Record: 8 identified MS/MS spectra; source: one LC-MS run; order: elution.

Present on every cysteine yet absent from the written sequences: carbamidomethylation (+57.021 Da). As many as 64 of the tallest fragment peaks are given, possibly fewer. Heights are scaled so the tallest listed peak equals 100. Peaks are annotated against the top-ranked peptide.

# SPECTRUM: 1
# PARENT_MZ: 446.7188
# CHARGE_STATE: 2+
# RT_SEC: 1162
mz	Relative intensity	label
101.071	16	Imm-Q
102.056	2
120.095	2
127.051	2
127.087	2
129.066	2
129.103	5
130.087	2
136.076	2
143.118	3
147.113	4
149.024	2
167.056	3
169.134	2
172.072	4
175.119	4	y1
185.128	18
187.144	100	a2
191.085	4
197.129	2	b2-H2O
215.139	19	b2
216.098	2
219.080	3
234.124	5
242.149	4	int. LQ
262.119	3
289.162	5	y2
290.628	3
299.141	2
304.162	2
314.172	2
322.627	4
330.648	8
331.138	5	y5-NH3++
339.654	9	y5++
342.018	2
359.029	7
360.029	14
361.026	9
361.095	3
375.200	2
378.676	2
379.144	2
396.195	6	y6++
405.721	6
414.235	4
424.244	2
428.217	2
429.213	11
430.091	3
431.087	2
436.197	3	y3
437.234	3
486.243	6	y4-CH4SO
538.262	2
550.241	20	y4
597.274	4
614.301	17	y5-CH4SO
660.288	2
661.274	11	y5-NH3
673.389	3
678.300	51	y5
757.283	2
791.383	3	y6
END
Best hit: TLQNM(+15.99)NR 0.99
Chemical formula: C34H61N13O13S
Monoisotopic mass: 891.4233 Da
Protein's organism: Homo sapiens

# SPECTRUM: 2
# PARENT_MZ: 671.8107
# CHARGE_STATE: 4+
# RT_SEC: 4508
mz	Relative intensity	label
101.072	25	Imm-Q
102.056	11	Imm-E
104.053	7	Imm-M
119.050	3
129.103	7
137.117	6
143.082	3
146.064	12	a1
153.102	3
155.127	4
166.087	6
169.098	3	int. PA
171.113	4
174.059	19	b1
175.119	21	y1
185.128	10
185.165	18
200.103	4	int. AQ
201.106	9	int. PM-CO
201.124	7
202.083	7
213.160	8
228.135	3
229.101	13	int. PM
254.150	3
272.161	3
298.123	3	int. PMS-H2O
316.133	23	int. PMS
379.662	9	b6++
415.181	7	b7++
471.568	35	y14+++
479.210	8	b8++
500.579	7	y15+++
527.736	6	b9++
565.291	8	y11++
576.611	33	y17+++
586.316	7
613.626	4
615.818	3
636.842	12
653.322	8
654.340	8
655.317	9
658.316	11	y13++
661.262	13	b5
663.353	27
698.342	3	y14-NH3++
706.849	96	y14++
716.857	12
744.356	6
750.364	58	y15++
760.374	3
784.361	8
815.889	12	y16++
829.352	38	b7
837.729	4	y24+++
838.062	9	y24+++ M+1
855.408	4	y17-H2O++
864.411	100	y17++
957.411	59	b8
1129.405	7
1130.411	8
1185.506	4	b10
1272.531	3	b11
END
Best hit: (+42.01)-MESRDPAQPMSPGEATQSGARPADR 0.90
Chemical formula: C107H174N36O41S2
Monoisotopic mass: 2683.2079 Da
Protein's organism: Homo sapiens

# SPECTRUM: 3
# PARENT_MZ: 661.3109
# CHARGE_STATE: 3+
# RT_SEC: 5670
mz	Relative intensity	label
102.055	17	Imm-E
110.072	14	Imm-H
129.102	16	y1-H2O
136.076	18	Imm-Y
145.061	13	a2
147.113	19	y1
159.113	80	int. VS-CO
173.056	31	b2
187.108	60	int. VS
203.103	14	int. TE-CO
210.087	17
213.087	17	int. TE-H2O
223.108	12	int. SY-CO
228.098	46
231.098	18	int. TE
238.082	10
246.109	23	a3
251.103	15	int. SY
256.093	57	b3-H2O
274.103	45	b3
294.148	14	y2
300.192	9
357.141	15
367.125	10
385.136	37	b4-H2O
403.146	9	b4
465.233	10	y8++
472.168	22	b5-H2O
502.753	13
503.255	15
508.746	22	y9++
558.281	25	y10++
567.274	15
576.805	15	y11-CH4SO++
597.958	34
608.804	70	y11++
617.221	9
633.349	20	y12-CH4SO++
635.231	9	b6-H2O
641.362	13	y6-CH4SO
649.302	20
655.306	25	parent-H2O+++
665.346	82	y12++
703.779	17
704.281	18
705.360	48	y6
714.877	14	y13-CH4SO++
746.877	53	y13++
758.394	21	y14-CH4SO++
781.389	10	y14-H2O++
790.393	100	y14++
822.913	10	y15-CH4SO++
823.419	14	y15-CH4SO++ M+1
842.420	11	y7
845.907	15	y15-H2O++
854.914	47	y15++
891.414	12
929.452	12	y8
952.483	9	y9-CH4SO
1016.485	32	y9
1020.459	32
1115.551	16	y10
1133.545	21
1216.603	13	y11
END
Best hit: DGTESYLTVSSHPNSLM(+15.99)K 0.99
Chemical formula: C83H132N22O32S
Monoisotopic mass: 1980.9099 Da
Protein's organism: Homo sapiens

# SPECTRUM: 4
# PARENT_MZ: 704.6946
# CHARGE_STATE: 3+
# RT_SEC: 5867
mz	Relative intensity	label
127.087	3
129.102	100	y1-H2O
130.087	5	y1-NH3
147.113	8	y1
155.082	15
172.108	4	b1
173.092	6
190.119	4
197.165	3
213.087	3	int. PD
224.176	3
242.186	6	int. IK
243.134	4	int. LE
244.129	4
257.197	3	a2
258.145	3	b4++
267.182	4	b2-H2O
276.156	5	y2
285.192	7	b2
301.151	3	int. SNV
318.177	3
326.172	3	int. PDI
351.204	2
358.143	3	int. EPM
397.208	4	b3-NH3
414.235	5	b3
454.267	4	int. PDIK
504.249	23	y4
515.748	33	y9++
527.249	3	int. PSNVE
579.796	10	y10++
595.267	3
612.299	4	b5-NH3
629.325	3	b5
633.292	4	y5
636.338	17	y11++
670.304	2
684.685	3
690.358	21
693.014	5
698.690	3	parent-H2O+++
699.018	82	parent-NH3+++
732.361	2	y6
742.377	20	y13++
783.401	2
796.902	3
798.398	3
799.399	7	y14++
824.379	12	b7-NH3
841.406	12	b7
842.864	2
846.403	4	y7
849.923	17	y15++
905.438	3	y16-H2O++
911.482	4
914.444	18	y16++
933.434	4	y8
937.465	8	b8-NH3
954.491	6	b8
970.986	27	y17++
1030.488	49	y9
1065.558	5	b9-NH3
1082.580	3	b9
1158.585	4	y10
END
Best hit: (+43.01)-KLETNPDIKPSNVEPMEK 0.99
Chemical formula: C90H150N24O32S
Monoisotopic mass: 2111.0569 Da
Protein's organism: Homo sapiens

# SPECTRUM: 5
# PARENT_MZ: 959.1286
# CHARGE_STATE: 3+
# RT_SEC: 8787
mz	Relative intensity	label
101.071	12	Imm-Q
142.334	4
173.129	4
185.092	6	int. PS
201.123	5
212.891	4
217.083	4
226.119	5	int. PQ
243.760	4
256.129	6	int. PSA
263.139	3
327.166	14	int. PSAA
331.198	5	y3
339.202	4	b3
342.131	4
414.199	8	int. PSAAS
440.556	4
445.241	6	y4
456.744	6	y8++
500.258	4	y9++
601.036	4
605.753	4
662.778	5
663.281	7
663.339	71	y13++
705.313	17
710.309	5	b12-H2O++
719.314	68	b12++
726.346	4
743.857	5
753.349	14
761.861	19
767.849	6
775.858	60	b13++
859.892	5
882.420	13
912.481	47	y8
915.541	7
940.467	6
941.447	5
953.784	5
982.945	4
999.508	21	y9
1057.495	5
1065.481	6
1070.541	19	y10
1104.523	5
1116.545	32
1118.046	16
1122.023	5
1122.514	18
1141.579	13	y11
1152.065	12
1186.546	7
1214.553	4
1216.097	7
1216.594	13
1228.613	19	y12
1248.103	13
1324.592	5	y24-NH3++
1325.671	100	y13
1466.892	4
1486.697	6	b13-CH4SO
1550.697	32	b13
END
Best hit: LPQWTHPNSM(+15.99)DNLPSAASPLEQNPSK 0.90
Chemical formula: C124H191N35O42S
Monoisotopic mass: 2874.3607 Da
Protein's organism: Homo sapiens

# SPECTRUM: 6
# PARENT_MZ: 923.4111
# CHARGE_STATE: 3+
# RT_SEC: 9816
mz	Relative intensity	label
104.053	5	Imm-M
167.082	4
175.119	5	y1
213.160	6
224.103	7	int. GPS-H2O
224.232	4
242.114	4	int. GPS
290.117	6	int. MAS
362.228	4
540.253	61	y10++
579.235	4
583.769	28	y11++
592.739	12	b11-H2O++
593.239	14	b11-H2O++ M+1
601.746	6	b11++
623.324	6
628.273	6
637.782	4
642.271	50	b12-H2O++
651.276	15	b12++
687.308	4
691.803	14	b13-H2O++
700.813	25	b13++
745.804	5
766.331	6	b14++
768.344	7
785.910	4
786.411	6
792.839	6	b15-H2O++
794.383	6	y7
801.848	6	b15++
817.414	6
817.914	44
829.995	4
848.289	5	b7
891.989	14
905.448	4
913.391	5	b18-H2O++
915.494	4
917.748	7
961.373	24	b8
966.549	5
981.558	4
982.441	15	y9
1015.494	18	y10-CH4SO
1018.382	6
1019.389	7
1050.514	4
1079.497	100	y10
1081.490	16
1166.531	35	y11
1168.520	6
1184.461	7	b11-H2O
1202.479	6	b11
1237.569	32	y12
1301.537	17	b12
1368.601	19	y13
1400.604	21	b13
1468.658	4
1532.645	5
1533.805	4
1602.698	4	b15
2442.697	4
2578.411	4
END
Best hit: SMDHFDDIGPSVVMASPGMM(+15.99)QSGLSR 0.90
Chemical formula: C114H182N32O40S4
Monoisotopic mass: 2767.2074 Da
Protein's organism: Homo sapiens

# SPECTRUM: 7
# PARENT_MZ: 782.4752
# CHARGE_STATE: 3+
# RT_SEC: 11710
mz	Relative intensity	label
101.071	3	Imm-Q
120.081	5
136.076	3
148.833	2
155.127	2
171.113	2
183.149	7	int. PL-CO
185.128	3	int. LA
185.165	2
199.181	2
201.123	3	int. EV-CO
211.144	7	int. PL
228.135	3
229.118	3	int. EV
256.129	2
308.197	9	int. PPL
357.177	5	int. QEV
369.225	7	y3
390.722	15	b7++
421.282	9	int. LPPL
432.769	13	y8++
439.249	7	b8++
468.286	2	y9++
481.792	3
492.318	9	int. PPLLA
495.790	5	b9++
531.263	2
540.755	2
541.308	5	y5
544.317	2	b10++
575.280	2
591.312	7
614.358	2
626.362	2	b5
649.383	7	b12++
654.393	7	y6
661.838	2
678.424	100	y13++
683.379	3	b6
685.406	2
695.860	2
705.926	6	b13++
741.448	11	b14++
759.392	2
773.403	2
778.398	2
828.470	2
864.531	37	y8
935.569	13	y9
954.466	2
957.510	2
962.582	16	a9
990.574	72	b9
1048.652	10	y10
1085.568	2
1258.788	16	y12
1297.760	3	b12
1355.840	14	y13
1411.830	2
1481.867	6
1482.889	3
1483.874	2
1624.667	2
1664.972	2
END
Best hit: IRQEVGPPLPPLLAPLIATPPR 0.99
Chemical formula: C110H185N29O27
Monoisotopic mass: 2344.3995 Da
Protein's organism: Homo sapiens

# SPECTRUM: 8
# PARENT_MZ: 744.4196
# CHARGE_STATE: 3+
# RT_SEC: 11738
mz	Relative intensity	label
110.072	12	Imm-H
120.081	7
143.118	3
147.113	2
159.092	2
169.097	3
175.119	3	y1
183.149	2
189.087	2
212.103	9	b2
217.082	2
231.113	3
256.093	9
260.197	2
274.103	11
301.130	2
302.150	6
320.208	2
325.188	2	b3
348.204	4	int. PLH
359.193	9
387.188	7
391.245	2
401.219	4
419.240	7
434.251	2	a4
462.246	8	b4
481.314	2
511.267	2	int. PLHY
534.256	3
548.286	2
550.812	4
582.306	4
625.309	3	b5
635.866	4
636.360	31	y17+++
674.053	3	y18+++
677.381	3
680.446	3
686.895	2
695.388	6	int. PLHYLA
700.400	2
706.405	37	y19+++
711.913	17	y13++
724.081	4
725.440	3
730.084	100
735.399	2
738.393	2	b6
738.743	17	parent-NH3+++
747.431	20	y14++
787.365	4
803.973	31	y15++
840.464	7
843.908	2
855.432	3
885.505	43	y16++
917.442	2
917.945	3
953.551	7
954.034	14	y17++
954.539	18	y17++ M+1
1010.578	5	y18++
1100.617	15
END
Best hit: (+43.01)-APLHYLAPLLSNLSQRPAAR 0.90
Chemical formula: C100H163N31O27
Monoisotopic mass: 2230.2335 Da
Protein's organism: Homo sapiens

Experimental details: The sample derives from Homo sapiens. Conditions of this sample: material: cells; strain: 143B.TK- and its rho0 derivative (mixed); method: SILAC labelling, Q Exactive; silac mix: rho0 cells versus parental 143B.TK- cells. Digestion was done with trypsin. Fragmentation used: HCD.